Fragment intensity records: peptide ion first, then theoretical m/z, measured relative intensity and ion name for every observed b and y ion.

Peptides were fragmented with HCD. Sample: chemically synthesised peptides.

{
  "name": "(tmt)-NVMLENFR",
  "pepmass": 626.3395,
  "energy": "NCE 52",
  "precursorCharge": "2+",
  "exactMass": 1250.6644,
  "msms": [[175.12,5000,"y1"],[322.19,900,"y2"],[344.21,10000,"b1"],[436.23,1100,"y3"],[443.28,8101,"b2"],[565.27,300,"y4"],[574.32,4700,"b3"],[678.36,200,"y5"],[687.41,900,"b4"],[809.40,100,"y6"],[816.45,300,"b5"]]
}

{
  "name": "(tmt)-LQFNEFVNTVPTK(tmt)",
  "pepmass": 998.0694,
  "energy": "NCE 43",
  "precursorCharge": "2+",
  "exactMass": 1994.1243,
  "msms": [[343.25,4700,"b1"],[376.28,3799,"y1"],[471.31,5601,"b2"],[477.32,1200,"y2"],[574.38,10000,"y3"],[618.38,1801,"b3"],[673.44,800,"y4"],[732.42,2600,"b4"],[774.49,300,"y5"],[861.47,4700,"b5"],[888.54,300,"y6"],[987.60,200,"y7"],[1008.54,2400,"b6"],[1107.60,1100,"b7"],[1221.65,900,"b8"],[1322.69,300,"b9"],[1421.76,100,"b10"]]
}

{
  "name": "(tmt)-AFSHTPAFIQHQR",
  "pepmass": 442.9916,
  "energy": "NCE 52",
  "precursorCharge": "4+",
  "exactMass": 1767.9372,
  "msms": [[175.12,4500,"y1"],[220.62,300,"y3^2+"],[301.21,10000,"b1"],[303.18,2300,"y2"],[336.69,1801,"b4^2+"],[387.21,1100,"b5^2+"],[435.74,200,"b6^2+"],[440.24,1899,"y3"],[448.28,6699,"b2"],[490.25,100,"y12^3+"],[535.31,7100,"b3"],[568.30,1000,"y4"],[672.37,500,"b4"],[681.38,500,"y5"],[773.41,100,"b5"],[828.45,200,"y6"],[899.48,200,"y7"]]
}

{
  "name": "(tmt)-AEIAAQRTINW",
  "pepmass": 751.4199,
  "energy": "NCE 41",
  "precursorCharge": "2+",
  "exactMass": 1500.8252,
  "msms": [[205.10,400,"y1"],[301.21,3201,"b1"],[319.14,800,"y2"],[430.25,7998,"b2"],[485.29,1400,"b7^2+"],[535.81,700,"b8^2+"],[543.33,6099,"b3"],[592.35,200,"b9^2+"],[614.37,10000,"b4"],[649.37,600,"b10^2+"],[685.41,6201,"b5"],[689.37,600,"y5"],[813.47,2900,"b6"],[817.43,500,"y6"],[888.47,1000,"y7"],[959.51,1600,"y8"],[969.57,200,"b7"],[1070.62,300,"b8"],[1072.59,2000,"y9"],[1201.63,1000,"y10"]]
}

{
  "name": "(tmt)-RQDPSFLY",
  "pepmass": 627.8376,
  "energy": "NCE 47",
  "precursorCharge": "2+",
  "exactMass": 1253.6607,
  "msms": [[182.08,2500,"y1"],[295.17,1250,"y2"],[363.71,2083,"b4^2+"],[386.27,5834,"b1"],[407.22,3334,"b5^2+"],[480.76,417,"b6^2+"],[514.33,1667,"b2"],[629.36,10000,"b3"],[813.44,1250,"b5"]]
}

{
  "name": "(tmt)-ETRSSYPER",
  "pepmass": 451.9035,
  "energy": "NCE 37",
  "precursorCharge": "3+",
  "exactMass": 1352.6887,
  "msms": [[175.12,10000,"y1"],[304.16,700,"y2"],[308.68,1500,"b3^2+"],[352.20,500,"b4^2+"],[359.21,2100,"b1"],[395.72,1899,"b5^2+"],[401.21,5098,"y3"],[460.26,600,"b2"],[477.25,3201,"b6^2+"],[498.25,4700,"y8^2+"],[525.77,800,"b7^2+"],[564.28,1700,"y4"],[590.30,2800,"b8^2+"],[651.31,2000,"y5"],[738.34,2900,"y6"]]
}

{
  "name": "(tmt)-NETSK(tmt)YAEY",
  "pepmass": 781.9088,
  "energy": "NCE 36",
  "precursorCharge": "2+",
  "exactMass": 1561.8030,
  "msms": [[182.08,300,"y1"],[344.21,3701,"b1"],[473.26,5400,"b2"],[509.80,4700,"b5^2+"],[574.30,3401,"b3"],[591.33,6802,"b6^2+"],[626.85,6401,"b7^2+"],[661.34,2600,"b4"],[691.37,10000,"b8^2+"],[902.48,2200,"y5"],[989.51,3301,"y6"],[1018.59,600,"b5"],[1090.56,3401,"y7"],[1219.60,2200,"y8"]]
}

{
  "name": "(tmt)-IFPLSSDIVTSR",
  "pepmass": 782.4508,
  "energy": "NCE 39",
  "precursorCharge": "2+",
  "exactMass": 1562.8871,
  "msms": [[175.12,2500,"y1"],[262.15,700,"y2"],[343.25,10000,"b1"],[363.20,800,"y3"],[462.27,500,"y4"],[490.32,7002,"b2"],[537.79,200,"y10^2+"],[575.35,7402,"y5"],[587.38,400,"b3"],[611.33,200,"y11^2+"],[690.38,500,"y6"],[700.46,1200,"b4"],[777.41,800,"y7"],[787.49,600,"b5"],[864.44,1400,"y8"],[874.52,200,"b6"],[977.53,800,"y9"],[989.55,4099,"b7"],[1074.58,6699,"y10"],[1102.63,900,"b8"],[1201.70,400,"b9"],[1221.65,4399,"y11"],[1302.75,100,"b10"]]
}

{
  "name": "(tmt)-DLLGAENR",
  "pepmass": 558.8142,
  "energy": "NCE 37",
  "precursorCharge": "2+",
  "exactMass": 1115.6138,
  "msms": [[175.12,5400,"y1"],[289.16,10000,"y2"],[345.20,7300,"b1"],[418.20,300,"y3"],[458.28,5298,"b2"],[489.24,400,"y4"],[546.26,2600,"y5"],[571.37,4399,"b3"],[628.39,6899,"b4"],[659.35,2300,"y6"],[699.42,6499,"b5"],[772.43,7300,"y7"],[828.47,5498,"b6"],[942.51,1899,"b7"]]
}

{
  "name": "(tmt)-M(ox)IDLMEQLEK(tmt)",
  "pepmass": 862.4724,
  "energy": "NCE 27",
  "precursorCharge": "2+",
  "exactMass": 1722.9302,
  "msms": [[376.28,6665,"y1"],[377.21,3333,"b1"],[505.32,3333,"y2"],[605.32,10000,"b3"],[746.46,3333,"y4"],[1119.63,6665,"y7"]]
}

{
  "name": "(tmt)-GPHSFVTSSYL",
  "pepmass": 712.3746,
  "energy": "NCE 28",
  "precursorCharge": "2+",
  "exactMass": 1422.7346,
  "msms": [[295.17,4651,"y2"],[378.21,4651,"b5^2+"],[382.20,1163,"y3"],[427.74,10000,"b6^2+"],[478.26,8838,"b7^2+"],[521.30,2094,"b3"],[521.78,3953,"b8^2+"],[565.30,4883,"b9^2+"],[570.28,1395,"y5"],[608.34,1628,"b4"],[646.83,1860,"b10^2+"],[669.35,465,"y6"],[755.40,2559,"b5"],[854.47,5581,"b6"],[955.52,1860,"b7"],[1042.55,930,"b8"],[1129.58,1395,"b9"]]
}